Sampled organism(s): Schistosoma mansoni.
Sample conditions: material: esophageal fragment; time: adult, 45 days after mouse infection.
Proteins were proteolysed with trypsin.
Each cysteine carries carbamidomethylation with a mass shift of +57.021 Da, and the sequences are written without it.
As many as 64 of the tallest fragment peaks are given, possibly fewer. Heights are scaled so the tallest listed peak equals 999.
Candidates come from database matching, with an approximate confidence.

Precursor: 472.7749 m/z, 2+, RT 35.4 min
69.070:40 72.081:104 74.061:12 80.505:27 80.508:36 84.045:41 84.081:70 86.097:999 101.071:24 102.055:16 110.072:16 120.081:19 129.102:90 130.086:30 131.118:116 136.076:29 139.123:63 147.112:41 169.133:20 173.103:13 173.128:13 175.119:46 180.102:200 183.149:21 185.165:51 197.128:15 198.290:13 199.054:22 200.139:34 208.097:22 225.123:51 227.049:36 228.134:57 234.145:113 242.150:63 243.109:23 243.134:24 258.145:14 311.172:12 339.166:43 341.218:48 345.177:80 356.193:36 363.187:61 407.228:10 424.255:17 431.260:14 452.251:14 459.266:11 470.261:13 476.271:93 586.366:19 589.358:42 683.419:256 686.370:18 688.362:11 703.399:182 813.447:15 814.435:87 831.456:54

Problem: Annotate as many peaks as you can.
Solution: 86.097 -> imm(L/I), 703.399 -> y6, 234.145 -> y2, 476.271 -> y4, 129.102 -> y1-H2O, 814.435 -> y7-NH3, 345.177 -> y3-H2O, 84.081 -> imm(K-NH3), 242.150 -> b2, 363.187 -> y3, 228.134 -> internal NL, 831.456 -> y7, 225.123 -> b2-NH3, 341.218 -> internal NLL, 339.166 -> b3-NH3, 589.358 -> y5, 147.112 -> y1, 84.045 -> imm(E-H2O), 356.193 -> b3, 200.139 -> internal NL-CO, 130.086 -> y1-NH3, 243.134 -> internal LE, 101.071 -> imm(Q), 243.109 -> internal QN, 686.370 -> y6-NH3, 102.055 -> imm(E), 813.447 -> y7-H2O, 452.251 -> b4-NH3, 470.261 -> internal NLLE, 407.228 -> y7-H2O++

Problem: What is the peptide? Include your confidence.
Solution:
#1 IQNLLESK	0.99

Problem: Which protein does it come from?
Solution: glycogenin glucosyltransferase (A0A3Q0KC44), residues 310 to 317.

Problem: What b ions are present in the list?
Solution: b2 and b3.

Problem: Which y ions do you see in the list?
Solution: y1, y2, y3, y4, y5, y6 and y7.